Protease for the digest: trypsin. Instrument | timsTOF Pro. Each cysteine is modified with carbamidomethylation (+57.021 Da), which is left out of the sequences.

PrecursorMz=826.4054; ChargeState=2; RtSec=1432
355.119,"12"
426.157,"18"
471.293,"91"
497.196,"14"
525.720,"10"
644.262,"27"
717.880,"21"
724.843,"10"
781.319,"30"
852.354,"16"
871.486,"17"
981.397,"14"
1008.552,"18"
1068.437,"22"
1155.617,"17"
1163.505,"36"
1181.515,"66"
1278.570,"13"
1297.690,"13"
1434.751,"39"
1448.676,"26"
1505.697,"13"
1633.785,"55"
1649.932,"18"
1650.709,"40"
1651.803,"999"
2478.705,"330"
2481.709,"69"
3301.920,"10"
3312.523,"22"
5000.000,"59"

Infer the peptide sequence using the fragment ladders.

Charge 2+ and m/z 826.4054 put the neutral mass of the precursor at 1650.796 Da.

y ladder as read from the C-terminus, with water plus a proton (19.018) as the base:
y 471.293: +452.275 = residues not identified by this step
y 871.486: +400.193 = residues not identified by this step
y 1008.552: +137.066 = H
y 1155.617: +147.065 = F
y 1297.690: +142.073 = tentatively A + A
y 1434.751: +137.061 = H
Going from the last y ion to the whole peptide (MH+): 217.05 = possibly C(+57.02) + G (order not shown)

b ladder, read from the N-terminal end, beginning with a proton (1.007):
b 355.119: +354.112 = residues not identified by this step
b 426.157: +71.038 = A
b 497.196: +71.039 = A
b 644.262: +147.066 = F
b 781.319: +137.057 = H
b 852.354: +71.035 = A
b 981.397: +129.043 = E
b 1068.437: +87.040 = S
b 1181.515: +113.078 = L/I
b 1278.570: +97.055 = P
b 1448.676: +170.106 = possibly A + V, or G + L/I (order not shown)
b 1505.697: +57.021 = G
MH+ less water exceeds the last b ion by 128.10, corresponding to K

These steps get as far as [217.05 Da]HAAFHAESLP[170.106 Da]GK, leaving the gaps open. L stands for leucine or isoleucine, which have the same mass.

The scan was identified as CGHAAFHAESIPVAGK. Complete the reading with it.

217.05: C[Carbamidomethyl]G, 217.052 by calculation
170.106: VA, 170.106 by calculation
The whole peptide comes to 1650.794 Da, against 1650.796 measured.

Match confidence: near certain
Peak annotations: 471.29 -> y5, 871.49 -> y9, 1008.55 -> y10, 1155.62 -> y11, 1297.69 -> y13, 1434.75 -> y14, 717.88 -> y14++, 355.12 -> b3, 426.16 -> b4, 497.20 -> b5, 644.26 -> b6, 781.32 -> b7, 852.35 -> b8, 981.40 -> b9, 1068.44 -> b10, 1181.52 -> b11, 1278.57 -> b12, 1448.68 -> b14, 724.84 -> b14++, 1505.70 -> b15, 525.72 -> b10-H2O++, 1163.51 -> b11-H2O, 1651.80 -> precursor